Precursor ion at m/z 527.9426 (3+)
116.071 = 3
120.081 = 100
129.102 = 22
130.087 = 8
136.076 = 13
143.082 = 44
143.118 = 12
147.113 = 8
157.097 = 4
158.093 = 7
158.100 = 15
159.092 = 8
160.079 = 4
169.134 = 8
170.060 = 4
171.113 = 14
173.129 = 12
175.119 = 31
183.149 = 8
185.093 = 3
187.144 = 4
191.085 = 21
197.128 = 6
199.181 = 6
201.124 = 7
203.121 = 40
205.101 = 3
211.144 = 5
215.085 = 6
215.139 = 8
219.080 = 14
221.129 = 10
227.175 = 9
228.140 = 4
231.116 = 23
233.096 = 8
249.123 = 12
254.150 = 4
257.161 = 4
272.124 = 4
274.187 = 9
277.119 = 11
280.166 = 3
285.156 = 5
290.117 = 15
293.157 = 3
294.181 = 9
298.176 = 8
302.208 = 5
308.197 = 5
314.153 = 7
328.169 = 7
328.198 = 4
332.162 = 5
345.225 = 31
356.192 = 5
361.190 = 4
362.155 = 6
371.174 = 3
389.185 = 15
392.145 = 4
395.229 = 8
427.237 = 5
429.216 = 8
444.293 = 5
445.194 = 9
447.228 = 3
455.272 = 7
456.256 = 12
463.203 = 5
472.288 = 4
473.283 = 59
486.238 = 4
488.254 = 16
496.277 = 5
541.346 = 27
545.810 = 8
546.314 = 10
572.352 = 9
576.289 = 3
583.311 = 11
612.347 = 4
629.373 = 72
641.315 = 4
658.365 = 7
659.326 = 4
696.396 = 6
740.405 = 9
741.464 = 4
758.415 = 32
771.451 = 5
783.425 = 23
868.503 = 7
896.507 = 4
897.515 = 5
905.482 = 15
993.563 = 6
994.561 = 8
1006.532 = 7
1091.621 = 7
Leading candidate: MVMTLTFEGVQAVR, confident, 99%
PTMs: none; Molecular formula: C69H116N18O20S2; Calculated monoisotopic mass: 1580.8055 Da; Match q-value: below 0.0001; From protein: Cellular retinoic acid-binding protein 1 (fabp7a, A0A8P4KRT7); Order taken from the database: M1-V2
Fragment ions: 175.12: y(1); 274.19: y(2); 345.23: y(3); 473.28: y(4); 572.35: y(5); 629.37: y(6); 758.42: y(7); 905.48: y(8); 1006.53: y(9); 231.12: b(2); 362.16: b(3); 463.20: b(4); 576.29: b(5); 158.09: y(1)-NH3; 257.16: y(2)-NH3; 328.20: y(3)-NH3; 455.27: y(4)-H2O; 456.26: y(4)-NH3; 612.35: y(6)-NH3; 740.41: y(7)-H2O; 445.19: b(4)-H2O; 659.33: b(6)-H2O; 203.12: a(2); 129.10: int(GV-CO); 143.12: int(AV-CO); 157.10: int(GV); 171.11: int(AV); 187.14: int(TL-CO); 197.13: int(TL-H2O); 205.10: int(MT-CO); 215.09: int(MT-H2O); 215.14: int(TL); 221.13: int(TF-CO); 233.10: int(MT); 249.12: int(TF); 277.12: int(FE); 285.16: int(GVQ); 314.15: int(VMT-H2O); 332.16: int(VMT); 356.19: int(GVQA); 447.23: int(MTLT); 120.08: Imm-F
Likely co-fragmented peptide: SMAVVPPISLSTTFK (3+, m/z 526.63): 147.11: y(1); 219.08: b(2); 290.12: b(3); 294.18: y(2); 389.19: b(4); 395.23: y(3); 488.25: b(5); 496.28: y(4); 583.31: y(5); 696.40: y(6); 783.43: y(7); 896.51: y(8); 993.56: y(9)

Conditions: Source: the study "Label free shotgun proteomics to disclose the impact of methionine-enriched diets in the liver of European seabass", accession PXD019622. Origin (species): Dicentrarchus labrax. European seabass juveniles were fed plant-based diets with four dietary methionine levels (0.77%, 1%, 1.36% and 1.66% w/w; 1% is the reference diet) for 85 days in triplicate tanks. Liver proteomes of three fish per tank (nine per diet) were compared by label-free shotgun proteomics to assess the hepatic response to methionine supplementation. Liver protein extracted in urea/thiourea/CHAPS, 2-D cleanup, SP3 preparation, Trypsin/LysC digestion; nanoLC on 50 cm C18 EASY-Spray column coupled to Q Exactive, positive DDA top-10 HCD; TOP3 precursor-intensity label-free quantification. Sample conditions: material: liver; time: 85 days of feeding. Enzymatic digestion was performed using trypsin. Data were collected on Q Exactive.